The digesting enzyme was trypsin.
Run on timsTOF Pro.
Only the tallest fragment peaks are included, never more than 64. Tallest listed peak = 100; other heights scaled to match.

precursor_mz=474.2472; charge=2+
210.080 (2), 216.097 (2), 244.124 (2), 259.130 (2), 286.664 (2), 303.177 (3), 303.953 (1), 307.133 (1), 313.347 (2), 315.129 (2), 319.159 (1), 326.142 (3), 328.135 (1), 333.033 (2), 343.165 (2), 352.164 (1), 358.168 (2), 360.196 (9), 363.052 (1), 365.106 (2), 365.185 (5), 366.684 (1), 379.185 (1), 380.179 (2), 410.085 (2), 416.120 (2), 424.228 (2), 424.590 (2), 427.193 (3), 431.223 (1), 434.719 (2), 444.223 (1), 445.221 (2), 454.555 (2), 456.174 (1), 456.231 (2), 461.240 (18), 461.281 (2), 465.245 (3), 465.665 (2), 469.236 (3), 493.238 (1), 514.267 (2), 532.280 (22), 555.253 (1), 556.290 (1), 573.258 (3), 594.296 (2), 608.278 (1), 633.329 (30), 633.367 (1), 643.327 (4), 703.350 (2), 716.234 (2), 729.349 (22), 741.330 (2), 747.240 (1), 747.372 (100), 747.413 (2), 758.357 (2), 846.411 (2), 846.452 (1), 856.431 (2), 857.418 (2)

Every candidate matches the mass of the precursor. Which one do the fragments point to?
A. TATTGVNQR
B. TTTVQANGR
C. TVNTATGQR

C fits best. The matched b and y ions number 2 for A, 1 for B and 7 for C.

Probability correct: 99%
Peaks accounted for: 216.097 is int. NT | 303.177 is y2 | 358.168 is int. ATGQ | 360.196 is y3 | 365.185 is y7-H2O 2+ | 444.223 is y4-NH3 | 461.240 is y4 | 465.245 is precursor-H2O 2+ | 469.236 is b5-H2O | 514.267 is y5-H2O | 532.280 is y5 | 633.329 is y6 | 747.372 is y7 | 846.452 is y8